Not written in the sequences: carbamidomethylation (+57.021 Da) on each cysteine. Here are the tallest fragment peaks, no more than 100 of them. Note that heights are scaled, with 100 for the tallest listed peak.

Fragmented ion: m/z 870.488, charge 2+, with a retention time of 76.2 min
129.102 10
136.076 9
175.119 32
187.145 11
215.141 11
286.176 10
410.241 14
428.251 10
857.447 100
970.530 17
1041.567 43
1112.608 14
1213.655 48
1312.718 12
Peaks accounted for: 857.447 y9, 1213.655 y13, 1041.567 y11, 175.119 y1, 970.530 y10, 1112.608 y12, 410.241 b5-H2O, 1312.718 y14, 187.145 a2, 215.141 b2, 286.176 b3, 428.251 b5
Peptide: TLAAAVTAALPGAEVTGAR [99%]
Mods: none; Precursor neutral mass: 1738.961 Da; Specificity: one end was not made by the enzyme; Residues the ladder does not order: T1-L2, P11-A18

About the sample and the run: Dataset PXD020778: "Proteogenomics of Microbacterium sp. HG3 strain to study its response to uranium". The analysed material came from Microbacterium sp. Conditions of this sample: strain: HG3. Proteins were proteolysed with trypsin. The peptides were measured on Q Exactive HF.